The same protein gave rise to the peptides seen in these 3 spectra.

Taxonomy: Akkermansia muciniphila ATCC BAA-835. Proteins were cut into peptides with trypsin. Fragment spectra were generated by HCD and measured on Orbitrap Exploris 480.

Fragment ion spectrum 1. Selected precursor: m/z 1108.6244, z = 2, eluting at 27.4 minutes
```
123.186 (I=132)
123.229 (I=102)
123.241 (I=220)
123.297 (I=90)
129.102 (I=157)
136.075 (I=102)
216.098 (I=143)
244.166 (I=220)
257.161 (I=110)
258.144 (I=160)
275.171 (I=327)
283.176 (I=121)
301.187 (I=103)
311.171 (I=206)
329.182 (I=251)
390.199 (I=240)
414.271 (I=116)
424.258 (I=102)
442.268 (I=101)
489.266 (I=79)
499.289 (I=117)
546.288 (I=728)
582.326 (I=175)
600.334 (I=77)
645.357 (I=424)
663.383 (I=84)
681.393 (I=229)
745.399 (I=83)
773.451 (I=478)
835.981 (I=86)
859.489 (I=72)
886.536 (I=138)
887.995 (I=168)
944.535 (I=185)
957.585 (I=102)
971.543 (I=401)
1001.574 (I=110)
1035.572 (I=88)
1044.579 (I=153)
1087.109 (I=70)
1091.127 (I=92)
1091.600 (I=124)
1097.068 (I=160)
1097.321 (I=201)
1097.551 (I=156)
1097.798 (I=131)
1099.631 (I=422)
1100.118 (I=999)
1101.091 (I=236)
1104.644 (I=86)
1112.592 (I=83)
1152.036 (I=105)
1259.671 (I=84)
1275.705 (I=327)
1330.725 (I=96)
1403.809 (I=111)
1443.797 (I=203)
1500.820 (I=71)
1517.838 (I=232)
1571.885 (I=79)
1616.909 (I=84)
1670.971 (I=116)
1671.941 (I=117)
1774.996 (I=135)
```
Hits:
* GGTILGTVNKGNFAIKVGVDQK, probability 99%
Marked peaks: 129.102 (y1-H2O); 216.098 (b3); 257.161 (y2-H2O); 258.144 (y2-NH3); 275.171 (y2); 301.187 (a4); 311.171 (b4-H2O); 329.182 (b4); 390.199 (y3); 414.271 (a5); 424.258 (b5-H2O); 442.268 (b5); 489.266 (y4); 499.289 (b6); 546.288 (y5); 582.326 (b7-H2O); 600.334 (b7); 645.357 (y6); 681.393 (b8-H2O); 773.451 (y7); 835.981 (b17 2+); 859.489 (y16 2+); 886.536 (y8); 887.995 (y17 2+); 944.535 (y18 2+); 957.585 (y9); 971.543 (b20 2+); 1035.572 (b21 2+); 1099.631 (precursor-H2O 2+); 1100.118 (precursor-NH3 2+); 1104.644 (y10); 1112.592 (b12); 1259.671 (b13); 1275.705 (y12); 1330.725 (b14); 1403.809 (y13); 1443.797 (b15); 1500.820 (y14-NH3); 1517.838 (y14); 1571.885 (b16); 1616.909 (y15); 1670.971 (b17); 1774.996 (y17)

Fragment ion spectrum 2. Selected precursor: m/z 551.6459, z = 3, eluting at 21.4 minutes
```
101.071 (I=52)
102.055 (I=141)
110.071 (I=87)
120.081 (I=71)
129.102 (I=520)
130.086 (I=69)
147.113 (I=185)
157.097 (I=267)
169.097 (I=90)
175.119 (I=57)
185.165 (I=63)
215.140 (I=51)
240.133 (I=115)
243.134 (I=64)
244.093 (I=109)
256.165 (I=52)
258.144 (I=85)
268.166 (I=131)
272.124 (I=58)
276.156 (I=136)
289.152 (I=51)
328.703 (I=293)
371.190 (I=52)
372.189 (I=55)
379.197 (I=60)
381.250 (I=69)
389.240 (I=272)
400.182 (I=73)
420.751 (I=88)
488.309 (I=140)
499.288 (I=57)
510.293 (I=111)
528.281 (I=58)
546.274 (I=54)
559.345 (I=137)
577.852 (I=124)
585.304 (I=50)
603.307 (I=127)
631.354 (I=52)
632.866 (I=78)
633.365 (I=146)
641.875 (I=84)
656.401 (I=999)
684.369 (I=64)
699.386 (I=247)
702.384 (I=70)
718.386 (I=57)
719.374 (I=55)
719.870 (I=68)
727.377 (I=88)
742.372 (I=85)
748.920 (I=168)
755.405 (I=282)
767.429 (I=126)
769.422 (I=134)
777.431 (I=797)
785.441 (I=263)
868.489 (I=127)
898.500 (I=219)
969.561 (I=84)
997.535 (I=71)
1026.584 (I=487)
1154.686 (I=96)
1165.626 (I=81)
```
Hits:
* VGVDQKGAIEPAVLEK, probability 99%
Marked peaks: 101.071 (imm Q); 102.055 (imm E); 129.102 (a2); 130.086 (y1-NH3); 147.113 (y1); 157.097 (b2); 169.097 (PA internal); 215.140 (IE-CO internal); 243.134 (IE internal); 244.093 (DQ internal); 256.165 (b3); 258.144 (y2-H2O); 268.166 (PAV internal); 272.124 (GVD internal); 276.156 (y2); 328.703 (y6 2+); 371.190 (b4); 372.189 (DQK internal); 381.250 (PAVL internal); 389.240 (y3); 400.182 (GVDQ internal); 488.309 (y4); 510.293 (PAVLE internal); 559.345 (y5); 632.866 (y12-H2O 2+); 633.365 (y12-NH3 2+); 641.875 (y12 2+); 656.401 (y6); 684.369 (b7); 699.386 (y13 2+); 748.920 (y14 2+); 755.405 (b8); 767.429 (y7-H2O); 777.431 (y15 2+); 785.441 (y7); 868.489 (b9); 969.561 (y9); 997.535 (b10); 1026.584 (y10); 1154.686 (y11); 1165.626 (b12)

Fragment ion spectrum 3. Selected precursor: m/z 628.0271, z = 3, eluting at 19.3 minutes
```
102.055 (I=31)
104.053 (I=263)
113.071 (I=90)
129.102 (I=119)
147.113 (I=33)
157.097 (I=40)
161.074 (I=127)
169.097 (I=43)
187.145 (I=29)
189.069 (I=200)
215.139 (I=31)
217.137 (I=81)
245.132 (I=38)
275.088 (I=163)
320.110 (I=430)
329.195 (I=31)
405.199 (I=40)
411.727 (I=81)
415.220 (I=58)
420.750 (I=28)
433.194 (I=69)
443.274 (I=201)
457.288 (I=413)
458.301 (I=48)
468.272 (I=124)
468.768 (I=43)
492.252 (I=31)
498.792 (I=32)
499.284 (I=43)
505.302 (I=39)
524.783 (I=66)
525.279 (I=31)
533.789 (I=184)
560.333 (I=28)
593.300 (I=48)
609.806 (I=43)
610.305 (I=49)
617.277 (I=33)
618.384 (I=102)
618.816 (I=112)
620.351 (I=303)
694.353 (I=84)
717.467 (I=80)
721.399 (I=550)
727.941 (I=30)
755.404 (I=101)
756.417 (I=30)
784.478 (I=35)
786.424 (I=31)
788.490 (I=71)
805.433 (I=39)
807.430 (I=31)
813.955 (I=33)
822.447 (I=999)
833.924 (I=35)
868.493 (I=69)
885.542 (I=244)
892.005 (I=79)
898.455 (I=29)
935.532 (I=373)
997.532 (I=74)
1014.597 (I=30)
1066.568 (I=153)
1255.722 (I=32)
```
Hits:
* VGVDQKGAIEPAVLEKTK, probability 99%
Marked peaks: 102.055 (imm E); 129.102 (a2); 147.113 (y1); 157.097 (b2); 443.274 (y8 2+); 498.792 (y9-H2O 2+); 499.284 (y9-NH3 2+); 505.302 (y4); 618.384 (y5); 755.404 (b8); 788.490 (y7); 805.433 (y15-NH3 2+); 813.955 (y15 2+); 868.493 (b9); 885.542 (y8); 892.005 (y17 2+); 997.532 (b10); 1014.597 (y9); 1255.722 (y12)
Probable second peptide in the scan: GMMLTTYPGRK (2+), giving 189.069 (b2); 320.110 (b3); 433.194 (b4); 457.288 (y4); 620.351 (y5); 721.399 (y6); 822.447 (y7); 935.532 (y8); 1066.568 (y9)

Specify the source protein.
ATP-dependent 6-phosphofructokinase (pfkA, B2UL30).

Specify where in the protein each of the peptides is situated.
GGTILGTVNKGNFAIKVGVDQK (67-88), VGVDQKGAIEPAVLEK (83-98), VGVDQKGAIEPAVLEKTK (83-100).

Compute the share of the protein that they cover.
9% of the protein: 34 of 359 residues.